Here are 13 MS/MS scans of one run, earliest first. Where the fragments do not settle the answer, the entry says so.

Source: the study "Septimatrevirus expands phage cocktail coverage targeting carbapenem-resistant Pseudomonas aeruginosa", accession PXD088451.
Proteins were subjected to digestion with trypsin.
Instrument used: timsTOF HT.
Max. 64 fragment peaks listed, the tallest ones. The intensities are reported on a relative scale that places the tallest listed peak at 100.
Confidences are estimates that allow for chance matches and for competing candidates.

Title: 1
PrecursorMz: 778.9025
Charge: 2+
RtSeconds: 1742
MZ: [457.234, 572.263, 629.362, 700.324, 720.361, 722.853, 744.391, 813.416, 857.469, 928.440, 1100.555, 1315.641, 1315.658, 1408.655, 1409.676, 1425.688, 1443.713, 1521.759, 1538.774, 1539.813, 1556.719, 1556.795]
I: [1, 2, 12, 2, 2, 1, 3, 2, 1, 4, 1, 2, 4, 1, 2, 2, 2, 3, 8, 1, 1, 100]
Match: IQSQDQIDPK(+57.02)AEK - 60% / IQSQDQIDPKAE(+57.02)K - 5% / IQSQDQIDPKAEK(+57.02) - 5%
The fragments leave the site open.
Marked peaks for the leading candidate: y5 629.362; y6 744.391; y7 857.469; y9 1100.555; y11 1315.641; y12 1443.713; b4 457.234; b5 572.263; b6 700.324; b7 813.416; b8 928.440; y12-H2O 1425.688; p 1556.795

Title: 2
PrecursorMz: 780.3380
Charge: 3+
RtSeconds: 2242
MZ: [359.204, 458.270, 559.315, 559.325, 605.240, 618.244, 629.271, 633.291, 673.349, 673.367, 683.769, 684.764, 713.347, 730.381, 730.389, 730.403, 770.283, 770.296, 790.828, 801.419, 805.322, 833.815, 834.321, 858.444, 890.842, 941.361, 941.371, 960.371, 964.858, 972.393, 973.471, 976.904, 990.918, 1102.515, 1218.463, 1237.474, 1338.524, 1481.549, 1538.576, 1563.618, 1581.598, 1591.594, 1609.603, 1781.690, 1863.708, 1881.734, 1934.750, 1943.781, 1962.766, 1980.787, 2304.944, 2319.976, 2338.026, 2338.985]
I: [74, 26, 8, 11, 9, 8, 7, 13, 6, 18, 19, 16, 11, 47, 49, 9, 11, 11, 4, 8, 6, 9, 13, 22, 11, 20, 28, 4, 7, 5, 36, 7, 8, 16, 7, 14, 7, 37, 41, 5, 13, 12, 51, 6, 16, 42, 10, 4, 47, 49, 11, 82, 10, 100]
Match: FTGN(+0.98)HAQSDDYEDGAGNTVPSR - 85%
Share of listed intensity explained: 71% | Backbone bonds with an ion: 11 of 21 | Residues whose order the peaks leave open: F1-A6, Q7-D10, P20-R22
Marked peaks: y3 359.204; y4 458.270; y5 559.315; y6 673.367; y7 730.381; y8 801.419; y9 858.444; y10 973.471; y11 1102.515; y12^2 633.291; b6 629.271; b11 1237.474; b12^2 683.769; b13 1481.549; b14 1538.576; b15 1609.603; b16^2 833.815; b17^2 890.842; b18 1881.734; b18^2 941.361; b19 1980.787; y7-NH3 713.347; b9-H2O 941.371; b15-H2O 1591.594; b18-H2O 1863.708; b19-H2O 1962.766; p 2338.985; b16^2+i 834.321

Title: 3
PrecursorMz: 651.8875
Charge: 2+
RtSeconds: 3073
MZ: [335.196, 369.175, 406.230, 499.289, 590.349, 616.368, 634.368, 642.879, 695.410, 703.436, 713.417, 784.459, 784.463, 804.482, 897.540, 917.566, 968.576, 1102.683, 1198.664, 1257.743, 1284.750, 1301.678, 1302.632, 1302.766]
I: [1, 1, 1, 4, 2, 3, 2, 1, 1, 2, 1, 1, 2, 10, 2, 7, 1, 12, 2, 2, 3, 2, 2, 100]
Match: AEK(+57.02)ITLALATSK - 75%
Marked peaks: y3 335.196; y4 406.230; y6 590.349; y7 703.436; y8 804.482; y9 917.566; y10 1102.683; y11^2 616.368; b4 499.289; b6 713.417; b7 784.459; b8 897.540; b9 968.576; b3-NH3 369.175; b6-H2O 695.410; p-H2O^2 642.879; p 1302.766

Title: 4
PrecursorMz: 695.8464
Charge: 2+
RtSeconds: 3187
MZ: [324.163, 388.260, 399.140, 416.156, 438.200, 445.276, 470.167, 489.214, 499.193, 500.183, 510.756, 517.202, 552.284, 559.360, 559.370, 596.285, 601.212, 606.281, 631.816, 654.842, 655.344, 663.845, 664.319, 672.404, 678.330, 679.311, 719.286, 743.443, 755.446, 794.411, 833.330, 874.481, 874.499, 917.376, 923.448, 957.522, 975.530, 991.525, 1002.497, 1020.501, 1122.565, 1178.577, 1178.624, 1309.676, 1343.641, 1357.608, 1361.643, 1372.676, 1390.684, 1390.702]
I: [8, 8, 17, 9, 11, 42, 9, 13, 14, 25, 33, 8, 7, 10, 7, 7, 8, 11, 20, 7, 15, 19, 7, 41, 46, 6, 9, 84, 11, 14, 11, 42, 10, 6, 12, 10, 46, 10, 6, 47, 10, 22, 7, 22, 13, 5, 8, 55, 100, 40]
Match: (+27.99)-QQMTMANIGAGLK - 55%
Marked peaks: y4 388.260; y5 445.276; y7 672.404; y8 743.443; y9 874.481; y10 975.530; b3 416.156; b4 517.202; b6 719.286; b7 833.330; y10-H2O 957.522; b3-NH3 399.140; b4-H2O 499.193; b4-NH3 500.183; a4 489.214; p 1390.684

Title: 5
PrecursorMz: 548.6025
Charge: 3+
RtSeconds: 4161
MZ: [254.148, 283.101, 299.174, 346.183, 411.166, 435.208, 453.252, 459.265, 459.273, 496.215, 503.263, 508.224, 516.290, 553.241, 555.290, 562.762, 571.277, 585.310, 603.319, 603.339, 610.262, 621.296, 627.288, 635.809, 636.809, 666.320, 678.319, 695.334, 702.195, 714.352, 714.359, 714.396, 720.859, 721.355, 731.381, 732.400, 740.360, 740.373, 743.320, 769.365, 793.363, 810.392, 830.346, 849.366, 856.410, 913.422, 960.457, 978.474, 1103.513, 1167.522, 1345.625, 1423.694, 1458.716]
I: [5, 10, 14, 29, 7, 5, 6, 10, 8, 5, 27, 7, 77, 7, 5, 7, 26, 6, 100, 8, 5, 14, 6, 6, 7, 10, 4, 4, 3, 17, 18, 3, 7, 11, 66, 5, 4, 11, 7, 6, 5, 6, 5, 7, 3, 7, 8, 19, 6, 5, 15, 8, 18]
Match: NAIGFYGW(+3.99)QSGLGNR - 90%
Share of listed intensity explained: 71% | Backbone bonds with an ion: 9 of 14 | Protein: Capsid and scaffold protein (A0A6M4B771) | Residues whose order the peaks leave open: N1-A2, G4-F5, G7-W8, G13-R15
Marked peaks: y3 346.183; y4 459.265; y5 516.290; y6 603.319; y7 731.381; y9 978.474; y10^2 571.277; y12 1345.625; y13 1458.716; b3 299.174; b5 503.263; b6 666.320; b8 913.422; y6-H2O 585.310; y7-NH3 714.352; y9-H2O 960.457; y10-NH3^2 562.762; y11-H2O^2 635.809; y13-H2O^2 720.859; y13-NH3^2 721.355; b11-H2O 1167.522; internal-YGW(+3.99) 411.166

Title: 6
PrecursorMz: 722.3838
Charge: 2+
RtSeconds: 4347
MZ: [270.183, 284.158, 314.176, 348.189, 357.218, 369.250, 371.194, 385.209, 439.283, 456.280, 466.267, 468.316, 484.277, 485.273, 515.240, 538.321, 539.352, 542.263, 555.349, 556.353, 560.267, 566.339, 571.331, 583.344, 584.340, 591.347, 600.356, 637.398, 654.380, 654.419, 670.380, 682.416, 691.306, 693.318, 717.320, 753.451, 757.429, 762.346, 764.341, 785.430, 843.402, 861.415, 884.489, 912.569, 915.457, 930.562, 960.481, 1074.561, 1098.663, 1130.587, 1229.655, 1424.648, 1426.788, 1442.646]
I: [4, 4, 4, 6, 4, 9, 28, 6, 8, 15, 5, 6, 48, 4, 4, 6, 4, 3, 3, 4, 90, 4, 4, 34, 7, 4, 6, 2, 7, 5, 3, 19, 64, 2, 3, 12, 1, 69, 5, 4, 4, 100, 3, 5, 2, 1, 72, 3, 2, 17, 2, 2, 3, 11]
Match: DVVGLVVAMPDGSK(+57.02) - 70%
Marked peaks: y3 348.189; y5 560.267; y6 691.306; y7 762.346; y8 861.415; y9 960.481; y11 1130.587; y12 1229.655; b4 371.194; b5 484.277; b6 583.344; b7 682.416; b8 753.451; b9 884.489; y5-H2O 542.263; y8-H2O 843.402; b5-H2O 466.267; a5 456.280; a6 555.349; a7 654.419; internal-VGL 270.183; internal-VVGL 369.250

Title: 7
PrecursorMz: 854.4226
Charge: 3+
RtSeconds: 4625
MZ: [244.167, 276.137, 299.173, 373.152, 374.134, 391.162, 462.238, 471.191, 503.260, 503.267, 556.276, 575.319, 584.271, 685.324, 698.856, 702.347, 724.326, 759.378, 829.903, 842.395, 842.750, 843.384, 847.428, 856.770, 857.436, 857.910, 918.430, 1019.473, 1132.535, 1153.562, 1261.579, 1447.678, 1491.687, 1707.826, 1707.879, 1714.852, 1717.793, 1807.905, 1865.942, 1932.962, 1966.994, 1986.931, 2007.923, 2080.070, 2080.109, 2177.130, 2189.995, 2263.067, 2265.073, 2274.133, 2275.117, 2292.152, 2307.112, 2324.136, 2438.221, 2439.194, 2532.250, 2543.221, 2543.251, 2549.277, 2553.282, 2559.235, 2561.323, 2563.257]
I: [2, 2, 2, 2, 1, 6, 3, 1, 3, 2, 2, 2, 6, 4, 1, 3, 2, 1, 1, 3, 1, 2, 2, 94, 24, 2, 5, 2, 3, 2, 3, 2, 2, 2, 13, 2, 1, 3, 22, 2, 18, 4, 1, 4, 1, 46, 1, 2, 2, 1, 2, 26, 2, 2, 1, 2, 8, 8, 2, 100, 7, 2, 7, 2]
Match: NLAYIANSGPLWQNTTADQP(+15.99)GWK - 20% / NLAYIANSGPLWQNTTADQPGW(+15.99)K - 5%
The fragments leave the site open.
Marked peaks for the leading candidate: y4 503.260; y8 918.430; y9 1019.473; y11 1261.579; y12 1447.678; y12^2 724.326; y15^2 857.910; y18 1986.931; y20 2263.067; b3 299.173; b4 462.238; b5 575.319; b8 847.428

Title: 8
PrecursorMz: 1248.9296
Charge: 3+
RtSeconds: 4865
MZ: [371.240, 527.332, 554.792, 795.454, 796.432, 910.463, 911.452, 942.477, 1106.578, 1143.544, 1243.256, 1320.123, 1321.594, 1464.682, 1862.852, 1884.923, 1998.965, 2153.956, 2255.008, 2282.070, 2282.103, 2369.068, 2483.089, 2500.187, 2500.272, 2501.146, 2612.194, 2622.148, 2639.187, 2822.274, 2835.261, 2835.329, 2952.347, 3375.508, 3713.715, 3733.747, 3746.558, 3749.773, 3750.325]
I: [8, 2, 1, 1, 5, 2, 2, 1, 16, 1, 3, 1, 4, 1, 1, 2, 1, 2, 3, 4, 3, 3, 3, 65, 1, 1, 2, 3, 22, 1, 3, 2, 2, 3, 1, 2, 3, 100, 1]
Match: QAVADALWAAHN(+0.98)GGTPWDYGATNNGVPVDGPNGVPVR - 65% / QAVADALWAAHNGGTPWDYGATNN(+0.98)GVPVDGPNGVPVR - 10% / QAVADALWAAHNGGTPWDYGATNNGVPVDGPN(+0.98)GVPVR - 5%
The fragments leave the site open.
Marked peaks for the leading candidate: y3 371.240; y5 527.332; y8 795.454; y9 910.463; y11 1106.578; b15 1464.682; b18 1862.852; b21 2153.956; b22 2255.008; b23 2369.068; b24 2483.089; b26 2639.187; b26^2 1320.123; b28 2835.329; b26-NH3 2622.148; p-NH3^3 1243.256

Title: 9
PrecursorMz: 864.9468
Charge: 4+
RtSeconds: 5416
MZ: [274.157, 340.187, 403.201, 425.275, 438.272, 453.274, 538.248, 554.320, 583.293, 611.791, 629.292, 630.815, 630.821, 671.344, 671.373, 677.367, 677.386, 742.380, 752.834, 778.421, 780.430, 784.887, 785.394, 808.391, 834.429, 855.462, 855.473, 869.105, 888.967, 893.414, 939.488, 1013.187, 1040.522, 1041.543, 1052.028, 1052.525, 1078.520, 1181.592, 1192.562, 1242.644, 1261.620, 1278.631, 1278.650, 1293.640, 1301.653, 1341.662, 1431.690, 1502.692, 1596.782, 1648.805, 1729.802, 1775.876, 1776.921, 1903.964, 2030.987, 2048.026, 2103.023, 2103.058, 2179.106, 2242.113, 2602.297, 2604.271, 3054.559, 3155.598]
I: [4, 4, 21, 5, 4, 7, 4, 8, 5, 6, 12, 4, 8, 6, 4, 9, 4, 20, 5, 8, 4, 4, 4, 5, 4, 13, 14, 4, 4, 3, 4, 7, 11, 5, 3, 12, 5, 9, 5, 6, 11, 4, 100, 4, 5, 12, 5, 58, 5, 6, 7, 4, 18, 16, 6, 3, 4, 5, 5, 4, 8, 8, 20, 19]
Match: (+57.02)-MITPELIPSPFAAQGDKDPIPQTSSTGFANLR - 35%
Marked peaks: y6 677.367; y7 778.421; y11 1181.592; y12 1278.650; y18 1903.964; y20 2103.058; y20^2 1052.028; y25 2602.297; y25^2 1301.653; y29 3054.559; y30 3155.598; y30^3 1052.525; b3 403.201; b5 629.292; b6 742.380; b7 855.462; b20 2179.106; y12-NH3 1261.620; y12-H2O^2 630.821; b19-H2O 2048.026; a2 274.157; internal-PEL 340.187; internal-PELI 453.274

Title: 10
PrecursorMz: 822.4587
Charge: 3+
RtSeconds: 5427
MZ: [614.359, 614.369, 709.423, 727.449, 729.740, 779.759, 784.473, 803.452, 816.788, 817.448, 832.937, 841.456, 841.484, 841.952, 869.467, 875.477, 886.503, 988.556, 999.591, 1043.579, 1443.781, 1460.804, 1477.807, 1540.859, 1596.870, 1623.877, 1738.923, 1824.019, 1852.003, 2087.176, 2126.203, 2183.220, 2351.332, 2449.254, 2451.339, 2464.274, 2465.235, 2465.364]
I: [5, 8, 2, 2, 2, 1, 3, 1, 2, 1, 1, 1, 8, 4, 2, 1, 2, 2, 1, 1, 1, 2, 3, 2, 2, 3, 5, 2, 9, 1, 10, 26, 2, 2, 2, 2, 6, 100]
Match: GPQPPDILK(+57.02)PTYIFGGIPLTQR - 20% / GPQPPD(+57.02)ILKPTYIFGGIPLTQR - 10% / (+57.02)-GPQPPDILKPTYIFGGIPLTQR - 10%
The fragments leave the site open.
Marked peaks for the leading candidate: y5 614.359; y6 727.449; y7 784.473; y8 841.484; y9 988.556; y18^2 1043.579; y19 2183.220; y21^3 803.452; b13 1477.807; b15^2 841.456; b16 1738.923; b17 1852.003; y6-H2O 709.423; b13-NH3 1460.804; b15-NH3^2 832.937; a17 1824.019; p-NH3^3 816.788; p 2465.364

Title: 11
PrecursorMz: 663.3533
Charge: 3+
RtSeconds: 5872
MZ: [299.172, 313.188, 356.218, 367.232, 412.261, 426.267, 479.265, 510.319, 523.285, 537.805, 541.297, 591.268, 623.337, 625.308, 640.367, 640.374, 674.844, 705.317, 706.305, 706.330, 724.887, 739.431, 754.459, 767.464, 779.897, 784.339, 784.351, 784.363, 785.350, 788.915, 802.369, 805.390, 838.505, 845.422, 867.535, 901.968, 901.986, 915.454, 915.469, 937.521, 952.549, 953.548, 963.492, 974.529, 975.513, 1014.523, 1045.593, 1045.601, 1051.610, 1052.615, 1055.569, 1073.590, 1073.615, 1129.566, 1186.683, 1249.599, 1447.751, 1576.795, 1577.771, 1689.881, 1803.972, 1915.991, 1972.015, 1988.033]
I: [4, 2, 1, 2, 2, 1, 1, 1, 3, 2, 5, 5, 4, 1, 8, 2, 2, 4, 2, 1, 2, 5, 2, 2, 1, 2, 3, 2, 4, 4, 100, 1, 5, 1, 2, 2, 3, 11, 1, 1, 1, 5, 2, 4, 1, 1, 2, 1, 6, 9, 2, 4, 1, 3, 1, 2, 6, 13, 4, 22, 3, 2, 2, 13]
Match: none found

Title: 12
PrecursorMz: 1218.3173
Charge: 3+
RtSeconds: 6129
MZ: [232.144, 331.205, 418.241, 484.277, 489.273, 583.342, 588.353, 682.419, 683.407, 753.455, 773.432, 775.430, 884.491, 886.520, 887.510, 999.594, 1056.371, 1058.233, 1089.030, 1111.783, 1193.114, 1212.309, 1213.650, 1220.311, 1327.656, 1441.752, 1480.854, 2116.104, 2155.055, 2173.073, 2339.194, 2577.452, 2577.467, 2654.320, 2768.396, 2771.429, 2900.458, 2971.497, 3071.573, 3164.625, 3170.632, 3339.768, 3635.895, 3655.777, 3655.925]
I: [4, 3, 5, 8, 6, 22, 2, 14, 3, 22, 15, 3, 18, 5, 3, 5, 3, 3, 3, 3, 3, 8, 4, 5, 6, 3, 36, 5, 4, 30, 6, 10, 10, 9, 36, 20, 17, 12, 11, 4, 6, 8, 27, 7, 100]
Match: DVVGLVVAMPDGSK(+57.02)ITC(+57.02)TNGTPIDGVLINAVASVGR - 35%
Marked peaks: y2 232.144; y3 331.205; y4 418.241; y5 489.273; y6 588.353; y8 773.432; y9 886.520; y10 999.594; y15 1480.854; y28 2900.458; y29 2971.497; y33 3339.768; b5 484.277; b6 583.342; b7 682.419; b8 753.455; b9 884.491; b21 2173.073; b26 2654.320; b26^2 1327.656; b31 3164.625; y14-H2O^2 683.407; y28-H2O^2 1441.752; b21-H2O 2155.055; p-H2O^3 1212.309

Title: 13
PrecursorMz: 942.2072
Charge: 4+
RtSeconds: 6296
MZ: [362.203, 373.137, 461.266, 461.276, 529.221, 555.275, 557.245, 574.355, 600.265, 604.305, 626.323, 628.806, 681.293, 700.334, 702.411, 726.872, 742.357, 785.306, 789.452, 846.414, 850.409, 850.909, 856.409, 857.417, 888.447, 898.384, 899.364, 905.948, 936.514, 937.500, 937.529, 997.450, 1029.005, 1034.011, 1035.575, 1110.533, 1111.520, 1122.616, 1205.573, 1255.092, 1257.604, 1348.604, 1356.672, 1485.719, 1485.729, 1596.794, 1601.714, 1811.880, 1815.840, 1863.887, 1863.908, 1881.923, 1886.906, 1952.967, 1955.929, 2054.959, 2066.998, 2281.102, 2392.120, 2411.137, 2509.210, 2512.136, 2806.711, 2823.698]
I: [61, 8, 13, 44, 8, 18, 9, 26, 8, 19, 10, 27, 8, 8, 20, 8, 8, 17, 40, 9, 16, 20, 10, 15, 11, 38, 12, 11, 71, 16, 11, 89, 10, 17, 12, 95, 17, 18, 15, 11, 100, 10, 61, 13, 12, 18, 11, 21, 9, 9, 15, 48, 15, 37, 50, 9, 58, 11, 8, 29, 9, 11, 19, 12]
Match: N(+0.98)QEPEDALVLFVEDVNAAVDGSTDGGSVFSQLVQSK - 75% / NQ(+0.98)EPEDALVLFVEDVNAAVDGSTDGGSVFSQLVQSK - 20%
The fragments leave the site open.
Protein: Capsid and scaffold protein (A0A6M4B771)
Marked peaks for the leading candidate: y3 362.203; y4 461.276; y5 574.355; y6 702.411; y7 789.452; y8 936.514; y9 1035.575; y10 1122.616; y14^2 726.872; y16 1596.794; y17^2 856.409; y18^2 905.948; y19 1881.923; y20 1952.967; y21 2066.998; y21^2 1034.011; y23 2281.102; y24^2 1205.573; y25 2509.210; y25^2 1255.092; b3 373.137; b7 785.306; b8 898.384; b9 997.450; b10 1110.533; b11 1257.604; b12 1356.672; b13 1485.719; b18 1955.929; y19-H2O 1863.908; y24-H2O 2392.120; b24-H2O 2512.136